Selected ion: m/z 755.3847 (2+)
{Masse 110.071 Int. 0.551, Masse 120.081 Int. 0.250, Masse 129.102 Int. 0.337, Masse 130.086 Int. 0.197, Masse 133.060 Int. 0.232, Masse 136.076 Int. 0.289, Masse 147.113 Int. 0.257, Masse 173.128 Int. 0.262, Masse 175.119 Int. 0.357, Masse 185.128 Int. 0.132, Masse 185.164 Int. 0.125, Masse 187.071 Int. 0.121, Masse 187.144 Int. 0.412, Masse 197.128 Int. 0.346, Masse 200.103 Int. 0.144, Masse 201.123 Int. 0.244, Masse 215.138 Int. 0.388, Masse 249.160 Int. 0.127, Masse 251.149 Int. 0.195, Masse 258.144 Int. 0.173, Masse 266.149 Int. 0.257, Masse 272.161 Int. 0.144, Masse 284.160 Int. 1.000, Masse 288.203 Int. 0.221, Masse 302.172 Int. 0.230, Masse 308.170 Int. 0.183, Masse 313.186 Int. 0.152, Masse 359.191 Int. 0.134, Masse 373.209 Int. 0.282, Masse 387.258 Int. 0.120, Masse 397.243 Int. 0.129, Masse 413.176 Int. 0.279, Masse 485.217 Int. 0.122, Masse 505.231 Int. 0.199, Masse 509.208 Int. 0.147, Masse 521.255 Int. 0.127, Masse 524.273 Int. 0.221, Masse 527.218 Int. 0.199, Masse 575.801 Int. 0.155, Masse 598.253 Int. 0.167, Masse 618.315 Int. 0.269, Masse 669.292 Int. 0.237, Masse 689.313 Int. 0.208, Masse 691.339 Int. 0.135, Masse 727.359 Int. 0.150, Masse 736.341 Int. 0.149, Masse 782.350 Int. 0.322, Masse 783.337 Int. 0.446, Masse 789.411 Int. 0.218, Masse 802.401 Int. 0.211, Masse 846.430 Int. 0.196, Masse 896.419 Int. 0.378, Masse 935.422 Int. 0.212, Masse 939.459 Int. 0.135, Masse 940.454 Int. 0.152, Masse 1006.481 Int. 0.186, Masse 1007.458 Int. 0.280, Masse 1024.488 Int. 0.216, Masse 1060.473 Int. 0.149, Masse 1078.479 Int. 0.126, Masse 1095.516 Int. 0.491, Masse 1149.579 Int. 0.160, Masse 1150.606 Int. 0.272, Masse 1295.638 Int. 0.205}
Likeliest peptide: ITSLAQLNAANHDAA
ID confidence: 0.99
Precursor mass error: -2.3 ppm; Backbone bonds with an ion: 10 of 14; Precursor neutral mass: 1508.755 Da
Interpreted peaks: y4 = 413.176; y5 +N = 527.218; y6 +A = 598.253; y7 +A = 669.292; y8 +N = 783.337; y9 +L = 896.419; y10 +Q = 1024.488; y11 +A = 1095.516; y13 +SL = 1295.638; b2 +IT = 215.138; b3 +S = 302.172; y5-H2O = 509.208; y10-H2O = 1006.481; y10-NH3 = 1007.458; y11-NH3 = 1078.479; b2-H2O = 197.128; b3-H2O = 284.160; b4-H2O = 397.243; a2 = 187.144; SL-CO internal = 173.128; LA internal = 185.128; DA internal = 187.071; AQ internal = 200.103; SL internal = 201.123; SLA internal = 272.161; LAQ internal = 313.186; TSLA internal = 373.209; immonium H = 110.071

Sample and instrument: The sample is from Mus musculus. The sample: genotype: wild type. Digestion of the proteins employed trypsin. Spectra were acquired by HCD fragmentation; the instrument was Q Exactive Plus.